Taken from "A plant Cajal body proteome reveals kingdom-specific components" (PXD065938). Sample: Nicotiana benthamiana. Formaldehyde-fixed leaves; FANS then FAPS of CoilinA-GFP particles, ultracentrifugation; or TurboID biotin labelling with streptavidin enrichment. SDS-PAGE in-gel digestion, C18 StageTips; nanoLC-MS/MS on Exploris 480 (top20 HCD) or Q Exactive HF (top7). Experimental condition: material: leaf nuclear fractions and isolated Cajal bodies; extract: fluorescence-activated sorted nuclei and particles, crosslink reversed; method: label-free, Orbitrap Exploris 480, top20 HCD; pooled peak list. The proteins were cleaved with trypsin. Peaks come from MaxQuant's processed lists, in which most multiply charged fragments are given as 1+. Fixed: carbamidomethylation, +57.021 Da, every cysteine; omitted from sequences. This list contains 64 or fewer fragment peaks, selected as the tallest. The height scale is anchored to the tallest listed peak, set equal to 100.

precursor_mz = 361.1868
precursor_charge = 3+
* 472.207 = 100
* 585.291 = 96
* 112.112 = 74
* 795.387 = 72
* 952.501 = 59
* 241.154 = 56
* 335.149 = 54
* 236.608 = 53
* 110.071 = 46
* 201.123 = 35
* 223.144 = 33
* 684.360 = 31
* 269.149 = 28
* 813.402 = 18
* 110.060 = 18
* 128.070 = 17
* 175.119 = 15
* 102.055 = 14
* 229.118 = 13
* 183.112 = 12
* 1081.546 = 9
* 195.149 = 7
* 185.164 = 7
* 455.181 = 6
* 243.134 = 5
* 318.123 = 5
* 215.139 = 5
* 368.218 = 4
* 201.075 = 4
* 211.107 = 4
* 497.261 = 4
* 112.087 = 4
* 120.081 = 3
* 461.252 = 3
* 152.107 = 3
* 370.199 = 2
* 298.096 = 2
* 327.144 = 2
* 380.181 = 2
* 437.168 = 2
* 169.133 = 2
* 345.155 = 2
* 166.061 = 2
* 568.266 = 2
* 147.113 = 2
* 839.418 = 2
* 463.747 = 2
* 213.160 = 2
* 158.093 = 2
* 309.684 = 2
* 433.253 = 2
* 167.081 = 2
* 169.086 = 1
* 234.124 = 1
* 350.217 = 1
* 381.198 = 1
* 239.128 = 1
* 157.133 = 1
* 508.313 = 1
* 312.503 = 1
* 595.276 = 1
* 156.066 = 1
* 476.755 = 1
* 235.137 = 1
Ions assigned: 102.055 is Imm-E, 110.071 is Imm-H, 112.087 is Imm-R-NH3, 128.070 is a1, 156.066 is b1, 158.093 is y1-NH3, 175.119 is y1, 185.164 is internal VI-CO, 201.123 is internal EV-CO, 211.107 is internal EV-H2O, 213.160 is internal VI, 215.139 is internal LE-CO, 229.118 is internal EV, 236.608 is y3(2+), 241.154 is a2, 243.134 is internal LE, 269.149 is b2, 298.096 is internal HC, 318.123 is y2-NH3, 335.149 is y2, 350.217 is internal VIH, 370.199 is a3, 380.181 is b3-H2O, 455.181 is y3-NH3, 463.747 is y7(2+), 472.207 is y3, 497.261 is b4, 568.266 is y4-NH3, 585.291 is y4, 684.360 is y5, 795.387 is y6-H2O, 813.402 is y6, 1081.546 is parent
Best match: (+26.02)-ELEVIHCR 90%
Precursor mass error: -0.0 ppm | Neutral mass: 1080.539 Da | Order taken from the database: none